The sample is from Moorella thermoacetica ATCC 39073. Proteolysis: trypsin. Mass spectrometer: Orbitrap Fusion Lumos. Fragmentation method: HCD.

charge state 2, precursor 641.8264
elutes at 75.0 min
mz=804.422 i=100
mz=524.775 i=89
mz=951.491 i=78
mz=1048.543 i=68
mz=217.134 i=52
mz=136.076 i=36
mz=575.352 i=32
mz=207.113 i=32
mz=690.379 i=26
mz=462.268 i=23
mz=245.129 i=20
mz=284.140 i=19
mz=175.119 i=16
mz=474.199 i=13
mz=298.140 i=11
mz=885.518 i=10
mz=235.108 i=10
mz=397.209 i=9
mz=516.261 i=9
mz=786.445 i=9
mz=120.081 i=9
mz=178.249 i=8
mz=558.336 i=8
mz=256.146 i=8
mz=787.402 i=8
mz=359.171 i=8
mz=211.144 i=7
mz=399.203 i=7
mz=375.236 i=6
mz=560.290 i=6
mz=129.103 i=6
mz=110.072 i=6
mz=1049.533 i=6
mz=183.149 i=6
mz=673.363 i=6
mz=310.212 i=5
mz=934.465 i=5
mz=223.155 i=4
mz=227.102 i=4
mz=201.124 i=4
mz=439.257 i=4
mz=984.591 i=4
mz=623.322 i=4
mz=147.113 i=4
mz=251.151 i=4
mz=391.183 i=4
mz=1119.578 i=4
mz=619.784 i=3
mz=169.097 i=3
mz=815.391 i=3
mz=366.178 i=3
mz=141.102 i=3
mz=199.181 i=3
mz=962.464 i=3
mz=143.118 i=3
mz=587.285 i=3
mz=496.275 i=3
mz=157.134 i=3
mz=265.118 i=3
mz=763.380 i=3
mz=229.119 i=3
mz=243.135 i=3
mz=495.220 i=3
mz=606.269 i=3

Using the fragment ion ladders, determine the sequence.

For the precursor at m/z 641.8264 in charge state 2+, the neutral mass is 1281.638 Da.

y series, C-terminal residue first, counted from water plus a proton (19.018):
y1 175.119: +156.101 = R
y3 375.236: +200.117 = a gap (could be L/I + S, or T + V, in either order)
y4 462.268: +87.032 = S
y5 575.352: +113.084 = L/I
y6 690.379: +115.027 = D
y7 804.422: +114.043 = N
y8 951.491: +147.069 = F
y9 1048.543: +97.052 = P
y10 1119.578: +71.035 = A
Taking the last y ion from MH+ leaves 163.07 = Y

What the steps support is YAPFNDLS[200.117 Da]R; they leave the rest open. L stands for leucine or isoleucine, which have the same mass.

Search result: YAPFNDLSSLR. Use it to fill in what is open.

Gap 200.117 -> SL (200.116)
Its calculated mass is 1281.635 Da, and the precursor gives 1281.638.

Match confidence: near certain, 99%
Annotated peaks: 120.081 [imm F] | 136.076 [imm Y] | 141.102 [internal AP-28] | 169.097 [internal AP] | 175.119 [y1] | 201.124 [internal LS] | 207.113 [a2] | 217.134 [internal PF-28] | 229.119 [internal DL] | 235.108 [b2] | 245.129 [internal PF] | 359.171 [internal PFN] | 375.236 [y3] | 462.268 [y4] | 474.199 [internal PFND] | 516.261 [y9-17^2] | 524.775 [y9^2] | 560.290 [y10^2] | 575.352 [y5] | 587.285 [internal PFNDL] | 690.379 [y6] | 787.402 [y7-17] | 804.422 [y7] | 934.465 [y8-17] | 951.491 [y8] | 1048.543 [y9] | 1119.578 [y10]